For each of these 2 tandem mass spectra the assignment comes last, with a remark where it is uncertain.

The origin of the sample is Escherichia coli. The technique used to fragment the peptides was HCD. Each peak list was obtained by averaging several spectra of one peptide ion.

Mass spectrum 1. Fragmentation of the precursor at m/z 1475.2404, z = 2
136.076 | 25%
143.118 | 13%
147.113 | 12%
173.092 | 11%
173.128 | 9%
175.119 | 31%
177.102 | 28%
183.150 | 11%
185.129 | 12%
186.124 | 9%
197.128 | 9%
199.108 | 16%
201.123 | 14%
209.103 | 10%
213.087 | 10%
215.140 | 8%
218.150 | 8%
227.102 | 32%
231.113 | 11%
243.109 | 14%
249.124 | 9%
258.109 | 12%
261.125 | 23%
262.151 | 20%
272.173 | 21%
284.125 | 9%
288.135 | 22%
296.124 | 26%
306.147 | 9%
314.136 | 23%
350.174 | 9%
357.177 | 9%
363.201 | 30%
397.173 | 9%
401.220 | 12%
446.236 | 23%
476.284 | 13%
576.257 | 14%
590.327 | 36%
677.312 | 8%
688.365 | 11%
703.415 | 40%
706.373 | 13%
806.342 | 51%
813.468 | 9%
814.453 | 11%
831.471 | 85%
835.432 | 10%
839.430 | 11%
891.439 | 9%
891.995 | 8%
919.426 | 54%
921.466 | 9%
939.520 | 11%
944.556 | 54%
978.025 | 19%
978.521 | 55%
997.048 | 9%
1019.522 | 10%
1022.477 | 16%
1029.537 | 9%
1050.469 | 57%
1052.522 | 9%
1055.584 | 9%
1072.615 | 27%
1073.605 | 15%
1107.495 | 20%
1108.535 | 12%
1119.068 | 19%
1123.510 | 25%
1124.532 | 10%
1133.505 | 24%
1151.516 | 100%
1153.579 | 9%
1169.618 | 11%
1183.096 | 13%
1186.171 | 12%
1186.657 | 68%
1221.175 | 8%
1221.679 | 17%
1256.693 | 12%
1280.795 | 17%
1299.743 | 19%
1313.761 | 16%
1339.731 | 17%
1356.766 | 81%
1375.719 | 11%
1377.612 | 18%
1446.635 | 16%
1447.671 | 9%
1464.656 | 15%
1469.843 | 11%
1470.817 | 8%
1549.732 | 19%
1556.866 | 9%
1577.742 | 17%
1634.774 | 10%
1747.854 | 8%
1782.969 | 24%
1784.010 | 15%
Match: NRENYEIMTP(+15.99)ESIGLNQIQLNLTSR
Estimated confidence: 50%
Competing matches: NRENYEIM(+15.99)TPESIGLNQIQLNLTSR, probability 45%
Assignments (top candidate): b9 (1151.516), y7 (831.471), y12 (1356.766), y10 (1186.657), b8 (1050.469), y8 (944.556), b7 (919.426), b6 (806.342), y6 (703.415), y5 (590.327), y1 (175.119), y3 (363.201), y9 (1072.615), Imm-Y (136.076), a9 (1123.510), b9-H2O (1133.505), y2 (262.151), y11 (1299.743), y12-NH3 (1339.731), a8 (1022.477), y9 isotope (1073.605), NQ internal (243.109), SI internal (201.123), y4 (476.284), y7-NH3 (814.453), y10-NH3 (1169.618), y13 (1469.843), a9 isotope (1124.532), LT-H2O internal (197.128), y9-NH3 (1055.584), y7-H2O (813.468), y14 (1556.866), SI-CO internal (173.128), a7 (891.439), LT internal (215.140)

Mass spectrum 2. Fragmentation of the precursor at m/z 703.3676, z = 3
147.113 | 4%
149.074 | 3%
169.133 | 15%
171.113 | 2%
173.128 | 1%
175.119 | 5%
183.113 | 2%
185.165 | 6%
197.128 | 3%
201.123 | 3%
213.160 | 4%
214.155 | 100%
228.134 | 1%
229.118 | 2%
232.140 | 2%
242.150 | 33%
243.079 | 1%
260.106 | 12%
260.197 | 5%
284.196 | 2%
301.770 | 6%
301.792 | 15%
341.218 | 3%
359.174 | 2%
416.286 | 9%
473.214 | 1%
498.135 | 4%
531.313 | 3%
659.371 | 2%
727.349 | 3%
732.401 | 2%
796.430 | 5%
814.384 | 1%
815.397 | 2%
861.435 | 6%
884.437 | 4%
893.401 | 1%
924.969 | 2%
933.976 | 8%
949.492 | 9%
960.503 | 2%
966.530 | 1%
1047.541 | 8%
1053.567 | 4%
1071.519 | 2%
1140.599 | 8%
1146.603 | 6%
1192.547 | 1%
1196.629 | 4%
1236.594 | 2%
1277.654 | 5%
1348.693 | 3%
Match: (+57.02)-AIVGSGAFAHSSGIHQDGVLK
Estimated confidence: 99%
Theoretical neutral mass: 2107.0811 Da; Bonds covered: 13 of 20
Assignments: a2 (214.155), b2 (242.150), y4 (416.286), y11 (1140.599), y19 2+ (933.976), IV-CO internal (185.165), y2 (260.197), y12 (1277.654), y7 (796.430), IV internal (213.160), y1 (147.113), y10 (1053.567), y18 2+ (884.437), y5 (531.313), b3 (341.218), y13 (1348.693), GI internal (171.113), y6 (659.371), y9 (966.530)